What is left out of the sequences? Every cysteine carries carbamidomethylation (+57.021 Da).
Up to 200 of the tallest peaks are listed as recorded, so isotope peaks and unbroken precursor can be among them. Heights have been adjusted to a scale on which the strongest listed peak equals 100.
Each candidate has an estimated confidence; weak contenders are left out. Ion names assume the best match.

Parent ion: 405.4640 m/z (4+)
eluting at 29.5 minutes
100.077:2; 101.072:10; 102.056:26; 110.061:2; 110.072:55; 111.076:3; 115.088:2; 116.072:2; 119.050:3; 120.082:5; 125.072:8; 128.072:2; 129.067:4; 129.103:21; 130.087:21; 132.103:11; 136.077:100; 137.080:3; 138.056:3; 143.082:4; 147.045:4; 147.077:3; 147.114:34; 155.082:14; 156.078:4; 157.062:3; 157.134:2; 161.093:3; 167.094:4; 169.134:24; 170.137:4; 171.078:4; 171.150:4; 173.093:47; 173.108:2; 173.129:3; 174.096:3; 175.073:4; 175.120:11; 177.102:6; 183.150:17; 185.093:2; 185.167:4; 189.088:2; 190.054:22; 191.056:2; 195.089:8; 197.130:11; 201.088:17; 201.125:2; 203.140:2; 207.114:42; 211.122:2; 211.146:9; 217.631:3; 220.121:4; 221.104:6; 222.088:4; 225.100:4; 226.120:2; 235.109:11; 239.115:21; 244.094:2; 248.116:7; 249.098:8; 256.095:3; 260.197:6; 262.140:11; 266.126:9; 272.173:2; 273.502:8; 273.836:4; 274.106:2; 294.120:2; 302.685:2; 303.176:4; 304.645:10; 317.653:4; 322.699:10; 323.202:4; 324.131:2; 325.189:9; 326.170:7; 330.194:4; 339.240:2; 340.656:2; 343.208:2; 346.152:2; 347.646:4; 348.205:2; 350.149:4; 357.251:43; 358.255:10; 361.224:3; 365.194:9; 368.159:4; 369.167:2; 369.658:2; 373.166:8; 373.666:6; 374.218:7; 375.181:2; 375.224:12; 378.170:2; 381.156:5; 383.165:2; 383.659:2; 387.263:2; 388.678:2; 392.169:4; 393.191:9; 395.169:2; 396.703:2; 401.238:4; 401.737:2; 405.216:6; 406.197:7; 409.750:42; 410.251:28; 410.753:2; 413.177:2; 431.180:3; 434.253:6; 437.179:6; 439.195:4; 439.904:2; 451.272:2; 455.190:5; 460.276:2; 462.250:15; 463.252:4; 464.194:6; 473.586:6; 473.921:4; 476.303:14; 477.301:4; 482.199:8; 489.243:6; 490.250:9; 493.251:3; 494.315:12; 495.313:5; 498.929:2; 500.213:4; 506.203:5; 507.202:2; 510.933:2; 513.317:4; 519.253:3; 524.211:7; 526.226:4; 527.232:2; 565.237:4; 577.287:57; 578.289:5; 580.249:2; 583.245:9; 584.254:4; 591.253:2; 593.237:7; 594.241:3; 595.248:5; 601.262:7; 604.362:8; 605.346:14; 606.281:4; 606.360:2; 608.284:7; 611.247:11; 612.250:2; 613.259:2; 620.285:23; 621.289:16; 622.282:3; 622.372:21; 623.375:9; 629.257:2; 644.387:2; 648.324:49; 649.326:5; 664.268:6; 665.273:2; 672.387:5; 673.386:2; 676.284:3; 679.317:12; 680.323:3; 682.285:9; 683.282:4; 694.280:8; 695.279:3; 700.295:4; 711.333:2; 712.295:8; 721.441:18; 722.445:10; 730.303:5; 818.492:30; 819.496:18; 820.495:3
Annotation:
101.072,imm(Q)
102.056,imm(E)
110.072,imm(H)
111.076,imm(H) isotope
129.103,y1-H2O+
130.087,y1-NH3+
147.114,y1+
173.093,a2+
174.096,a2+ isotope
201.088,b2+
260.197,y2+
273.502,y7+++
273.836,y7+++ isotope
303.176,y5-NH3++
325.189,int PVQ
339.240,y3-H2O+
348.205,int HPI
350.149,int ETH-H2O
357.251,y3+
358.255,y3+ isotope
361.224,y6++
365.194,int VQH
368.159,int ETH
392.169,b8-H2O++
401.238,y7-NH3++
401.737,y7-NH3++ isotope
409.750,y7++
410.251,y7++ isotope
410.753,y7++ 2nd isotope
413.177,int THSS
439.195,b4+
439.904,y12+++
451.272,y8-H2O++
455.190,int ETHS
460.276,y8++
462.250,int PVQH
463.252,int PVQH isotope
473.586,y13+++
473.921,y13+++ isotope
476.303,y4-H2O+
494.315,y4+
526.226,b5+
527.232,b5+ isotope
595.248,b6-H2O+
605.346,y5-NH3+
622.372,y5+
623.375,y5+ isotope
672.387,int PVQHPI
673.386,int PVQHPI isotope
682.285,b7-H2O+
683.282,b7-H2O+ isotope
700.295,b7+
721.441,y6+
722.445,y6+ isotope
818.492,y7+
819.496,y7+ isotope
820.495,y7+ 2nd isotope
Top candidate: AETHSSSTPVQHPIK (99%)
Elemental formula: C69H111N21O24; Calculated mass: 1617.8111 Da; Protein: WW domain-containing adapter protein with coiled-coil (WAC, Q9BTA9); Protein positions: 237-251; Species: Homo sapiens

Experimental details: Sample species: Homo sapiens. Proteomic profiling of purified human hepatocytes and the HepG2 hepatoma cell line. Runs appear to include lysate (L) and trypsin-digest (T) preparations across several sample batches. Sample details: method: Q Exactive, LC-MS/MS. Proteins were cut into peptides with trypsin. Fragmentation technique: HCD.